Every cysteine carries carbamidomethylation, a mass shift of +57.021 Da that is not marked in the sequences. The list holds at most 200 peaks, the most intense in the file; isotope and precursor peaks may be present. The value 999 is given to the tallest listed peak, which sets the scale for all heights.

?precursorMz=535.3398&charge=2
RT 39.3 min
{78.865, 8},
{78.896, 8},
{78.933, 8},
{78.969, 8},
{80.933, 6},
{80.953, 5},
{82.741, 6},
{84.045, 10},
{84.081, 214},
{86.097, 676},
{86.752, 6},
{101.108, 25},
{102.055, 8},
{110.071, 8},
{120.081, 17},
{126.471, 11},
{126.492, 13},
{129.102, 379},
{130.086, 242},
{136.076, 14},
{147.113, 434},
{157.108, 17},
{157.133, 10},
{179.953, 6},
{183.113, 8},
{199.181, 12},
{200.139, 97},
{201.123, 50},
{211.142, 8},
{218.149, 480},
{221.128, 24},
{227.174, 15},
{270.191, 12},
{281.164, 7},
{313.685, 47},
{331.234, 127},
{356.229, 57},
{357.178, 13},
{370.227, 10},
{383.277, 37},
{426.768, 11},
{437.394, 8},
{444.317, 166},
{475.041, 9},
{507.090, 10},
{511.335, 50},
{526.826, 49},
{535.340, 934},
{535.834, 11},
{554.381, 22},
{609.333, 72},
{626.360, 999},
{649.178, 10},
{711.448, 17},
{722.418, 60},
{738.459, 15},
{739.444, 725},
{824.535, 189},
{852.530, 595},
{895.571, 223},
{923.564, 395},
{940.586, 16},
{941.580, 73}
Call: RLLQDILAK (0.99)
Modifications: none | Error: -0.5 ppm | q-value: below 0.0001 | Protein: UBX domain-containing protein 1 (SMACR_03176, A0A8S8ZYP6) | Position in protein: 155-163 | Organism: Sordaria macrospora | Precursor neutral mass: 1068.665 Da | Residues whose order the peaks leave open: R1-L2
Interpreted peaks: 84.045: immonium Q-NH3; 84.081: immonium K-NH3; 86.097: immonium L/I; 101.108: immonium K; 129.102: y1-H2O; 130.086: y1-NH3; 147.113: y1; 199.181: internal LL-CO; 200.139: y2-H2O; 201.123: y2-NH3; 218.149: y2; 227.174: internal LL; 270.191: b2; 313.685: b5^2; 331.234: y3; 357.178: internal LQD; 370.227: b6^2; 383.277: b3; 426.768: b7^2; 444.317: y4; 511.335: b4; 526.826: precursor-NH3^2; 535.340: precursor^2; 609.333: b5-NH3; 626.360: b5; 711.448: a6; 722.418: b6-NH3; 739.444: b6; 824.535: a7; 852.530: b7; 895.571: a8; 923.564: b8

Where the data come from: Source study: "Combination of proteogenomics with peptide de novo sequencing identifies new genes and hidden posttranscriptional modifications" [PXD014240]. Source organism: Sordaria macrospora. Sample conditions: strain: R19027 (wild type); genotype: wild type; genome: PRJNA391581; material: mycelium; time: 7 days; medium: BMM liquid medium; method: trypsin digestion, pH 8. For digestion, trypsin was used.